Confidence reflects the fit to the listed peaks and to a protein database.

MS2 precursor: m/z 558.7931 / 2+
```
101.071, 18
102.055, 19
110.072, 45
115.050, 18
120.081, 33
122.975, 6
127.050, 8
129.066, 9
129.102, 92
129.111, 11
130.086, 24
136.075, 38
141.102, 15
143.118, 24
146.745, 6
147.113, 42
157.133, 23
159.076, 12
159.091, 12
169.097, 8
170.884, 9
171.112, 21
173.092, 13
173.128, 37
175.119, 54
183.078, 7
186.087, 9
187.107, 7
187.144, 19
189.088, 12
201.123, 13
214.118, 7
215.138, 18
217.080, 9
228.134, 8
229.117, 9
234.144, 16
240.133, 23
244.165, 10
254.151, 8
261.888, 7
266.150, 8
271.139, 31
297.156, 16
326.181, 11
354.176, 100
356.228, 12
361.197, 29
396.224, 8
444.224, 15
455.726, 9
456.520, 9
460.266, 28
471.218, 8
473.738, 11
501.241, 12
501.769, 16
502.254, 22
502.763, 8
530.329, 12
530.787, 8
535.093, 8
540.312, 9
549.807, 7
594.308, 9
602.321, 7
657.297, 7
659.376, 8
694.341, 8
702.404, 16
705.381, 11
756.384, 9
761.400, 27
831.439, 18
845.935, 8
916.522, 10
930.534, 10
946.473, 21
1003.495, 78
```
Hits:
* IGDEK(gg)VWR: 99%
Modifications: a diglycine remnant of ubiquitin on K5 | Calculated monoisotopic mass: 1115.5724 Da | Matched intensity: 25% | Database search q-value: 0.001 | Precursor neutral mass: 1115.572 Da
Peaks accounted for: 175.119 -> y1, 361.197 -> y2, 460.266 -> y3, 702.404 -> y4, 831.439 -> y5, 946.473 -> y6, 473.738 -> y6 2+, 1003.495 -> y7, 502.254 -> y7 2+, 171.112 -> b2, 756.384 -> b6, 143.118 -> a2, 102.055 -> imm(E), 159.091 -> imm(W)

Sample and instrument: Sampled organism(s): Arabidopsis thaliana. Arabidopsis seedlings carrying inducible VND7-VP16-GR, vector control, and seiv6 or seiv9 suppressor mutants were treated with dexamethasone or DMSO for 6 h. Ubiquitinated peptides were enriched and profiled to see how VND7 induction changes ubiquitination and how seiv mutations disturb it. Sample conditions: material: seedling; treatment: dexamethasone (DEX); dose: 10 uM; time: 6 h; medium: Murashige and Skoog medium; extract: ubiquitin remnant (K-ε-GG) peptide immunoprecipitation. The sample was digested using trypsin. How were the spectra acquired? On Q Exactive Plus, using HCD.